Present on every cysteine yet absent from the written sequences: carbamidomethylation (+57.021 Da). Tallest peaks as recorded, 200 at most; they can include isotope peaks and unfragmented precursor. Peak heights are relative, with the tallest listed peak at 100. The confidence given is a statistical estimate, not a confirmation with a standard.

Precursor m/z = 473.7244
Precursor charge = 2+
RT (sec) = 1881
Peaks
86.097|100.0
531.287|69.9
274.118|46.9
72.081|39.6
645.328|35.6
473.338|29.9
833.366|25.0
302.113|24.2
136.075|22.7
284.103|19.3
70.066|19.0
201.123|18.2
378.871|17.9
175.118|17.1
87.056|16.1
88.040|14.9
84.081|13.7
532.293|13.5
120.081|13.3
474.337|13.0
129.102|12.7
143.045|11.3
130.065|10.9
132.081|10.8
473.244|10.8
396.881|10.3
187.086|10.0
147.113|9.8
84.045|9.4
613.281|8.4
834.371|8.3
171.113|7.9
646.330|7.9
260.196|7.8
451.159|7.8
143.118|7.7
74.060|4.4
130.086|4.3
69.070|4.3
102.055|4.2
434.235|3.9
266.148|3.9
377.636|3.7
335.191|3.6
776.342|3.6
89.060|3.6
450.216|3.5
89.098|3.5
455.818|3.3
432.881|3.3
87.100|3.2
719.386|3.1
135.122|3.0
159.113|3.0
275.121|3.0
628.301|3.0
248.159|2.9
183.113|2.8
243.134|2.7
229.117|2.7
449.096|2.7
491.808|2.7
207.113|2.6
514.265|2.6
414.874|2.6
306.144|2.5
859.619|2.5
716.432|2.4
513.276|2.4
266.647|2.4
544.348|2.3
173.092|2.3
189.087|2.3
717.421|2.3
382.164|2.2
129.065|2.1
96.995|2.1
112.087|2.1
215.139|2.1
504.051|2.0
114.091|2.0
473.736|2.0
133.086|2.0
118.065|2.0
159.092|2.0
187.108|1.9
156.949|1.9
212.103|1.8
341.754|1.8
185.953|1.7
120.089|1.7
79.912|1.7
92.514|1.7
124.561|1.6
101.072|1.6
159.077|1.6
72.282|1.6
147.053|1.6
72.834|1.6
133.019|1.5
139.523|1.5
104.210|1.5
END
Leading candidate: IGYYDSTK (fairly high, 90%)
PTMs: none; Formula: C43H63N9O15; Calculated mass: 945.4444 Da; Mass error: -10.7 ppm; Share of listed intensity explained: 29%; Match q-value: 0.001; Source protein: Gamma-aminobutyric acid type B receptor subunit 1 (Gabbr1, Q9WV18); Neutral mass: 945.434 Da; Order not shown by the fragments: none
Fragment assignments: 86.097 (imm(L/I)), 833.366 (y7), 136.075 (imm(Y)), 88.040 (imm(D)), 84.081 (imm(K-NH3)), 129.102 (y1-H2O), 147.113 (y1), 613.281 (y5), 834.371 (y7 isotope), 171.113 (b2), 143.118 (a2), 74.060 (imm(T)), 130.086 (y1-NH3), 335.191 (y3), 776.342 (y6), 450.216 (y4), 87.100 (imm(L/I) isotope), 248.159 (y2)

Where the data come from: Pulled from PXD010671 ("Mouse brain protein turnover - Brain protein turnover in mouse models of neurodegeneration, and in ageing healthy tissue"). The sample was prepared from Mus musculus. Sample details: medium: heavy lysine (13C6-lysine) diet. The protein sample was treated with trypsin for digestion. Acquired on Q Exactive with HCD.